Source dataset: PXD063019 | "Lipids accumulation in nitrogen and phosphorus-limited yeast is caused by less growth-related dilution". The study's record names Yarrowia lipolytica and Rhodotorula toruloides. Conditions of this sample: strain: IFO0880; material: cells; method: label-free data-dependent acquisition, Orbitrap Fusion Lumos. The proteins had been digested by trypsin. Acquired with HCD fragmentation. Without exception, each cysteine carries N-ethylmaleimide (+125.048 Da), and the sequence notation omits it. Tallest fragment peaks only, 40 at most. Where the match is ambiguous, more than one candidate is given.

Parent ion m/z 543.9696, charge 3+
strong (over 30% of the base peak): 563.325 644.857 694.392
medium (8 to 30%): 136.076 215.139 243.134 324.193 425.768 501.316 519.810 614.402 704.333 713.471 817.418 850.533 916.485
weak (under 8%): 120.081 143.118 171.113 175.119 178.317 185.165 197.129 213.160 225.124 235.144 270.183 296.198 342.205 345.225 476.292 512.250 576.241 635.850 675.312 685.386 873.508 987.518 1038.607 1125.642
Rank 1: ELVYSSTHVIGVGIR (confidence 0.99)
Mods: none
Theoretical neutral mass: 1628.8886 Da
Precursor mass error: -1.0 ppm
Intensity explained: 82%
Cleavages seen: 11 of 14
Neutral mass: 1628.887 Da
Residues whose order the peaks leave open: E1-L2, G11-V12, G13-I14
Explained peaks:
175.119	y1
345.225	y3
501.316	y5
614.402	y6
713.471	y7
850.533	y8
425.768	y8++
476.292	y9++
1038.607	y10
519.810	y10++
1125.642	y11
563.325	y11++
644.857	y12++
694.392	y13++
243.134	b2
342.205	b3
635.850	y12-H2O++
685.386	y13-H2O++
225.124	b2-H2O
324.193	b3-H2O
215.139	a2
143.118	int. IG-CO
171.113	int. IG
185.165	int. LV-CO
213.160	int. LV
270.183	int. VIG
136.076	immonium Y